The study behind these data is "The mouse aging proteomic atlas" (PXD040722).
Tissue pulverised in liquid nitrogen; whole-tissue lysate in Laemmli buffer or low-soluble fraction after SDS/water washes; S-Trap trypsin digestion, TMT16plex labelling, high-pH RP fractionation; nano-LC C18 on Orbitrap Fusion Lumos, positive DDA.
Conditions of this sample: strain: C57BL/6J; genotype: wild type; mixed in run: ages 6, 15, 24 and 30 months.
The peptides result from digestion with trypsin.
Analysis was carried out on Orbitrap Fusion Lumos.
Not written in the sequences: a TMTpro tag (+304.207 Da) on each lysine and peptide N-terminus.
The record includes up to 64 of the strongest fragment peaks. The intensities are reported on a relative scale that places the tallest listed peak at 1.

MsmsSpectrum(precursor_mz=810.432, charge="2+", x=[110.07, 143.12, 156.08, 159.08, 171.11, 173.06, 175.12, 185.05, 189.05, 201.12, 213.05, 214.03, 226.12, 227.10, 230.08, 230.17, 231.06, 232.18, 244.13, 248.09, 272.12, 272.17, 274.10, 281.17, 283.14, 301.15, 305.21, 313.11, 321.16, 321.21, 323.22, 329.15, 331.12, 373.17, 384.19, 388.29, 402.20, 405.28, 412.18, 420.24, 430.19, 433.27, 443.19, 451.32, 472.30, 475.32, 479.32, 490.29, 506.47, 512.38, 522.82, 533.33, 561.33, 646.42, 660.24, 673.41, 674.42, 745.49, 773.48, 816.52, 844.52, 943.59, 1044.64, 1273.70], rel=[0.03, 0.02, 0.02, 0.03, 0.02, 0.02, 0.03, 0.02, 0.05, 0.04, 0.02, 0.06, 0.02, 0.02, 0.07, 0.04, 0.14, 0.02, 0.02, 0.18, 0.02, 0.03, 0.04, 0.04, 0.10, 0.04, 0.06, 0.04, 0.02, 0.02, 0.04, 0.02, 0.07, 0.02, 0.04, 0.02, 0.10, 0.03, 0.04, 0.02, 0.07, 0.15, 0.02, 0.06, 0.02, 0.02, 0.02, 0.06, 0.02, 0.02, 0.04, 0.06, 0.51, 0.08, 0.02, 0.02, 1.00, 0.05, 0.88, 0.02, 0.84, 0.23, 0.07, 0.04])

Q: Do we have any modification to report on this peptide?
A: No, none to report.

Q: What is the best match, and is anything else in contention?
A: QGAIVAVTGDGVND
Confidence in the match: 99%

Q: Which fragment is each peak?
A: 248.09 is y2 +ND, 433.27 is b1 +Q, 490.29 is b2 +G, 561.33 is b3 +A, 674.42 is b4 +I, 773.48 is b5 +V, 844.52 is b6 +A, 943.59 is b7 +V, 1044.64 is b8 +T, 1273.70 is b11 +GDG, 230.08 is y2-18, 231.06 is y2-17, 329.15 is y3-18, 660.24 is y7-17, 405.28 is a1, 533.33 is a3, 646.42 is a4, 745.49 is a5, 816.52 is a6, 143.12 is VA-28 internal, 159.08 is TG internal, 171.11 is VA internal, 173.06 is GD internal, 201.12 is VT internal, 272.12 is DGV internal, 274.10 is TGD internal, 331.12 is TGDG internal, 373.17 is VTGD internal, 305.21 is cleaved tag

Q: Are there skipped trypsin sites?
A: Zero.

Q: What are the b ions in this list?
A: b1, b2, b3, b4, b5, b6, b7, b8 and b11.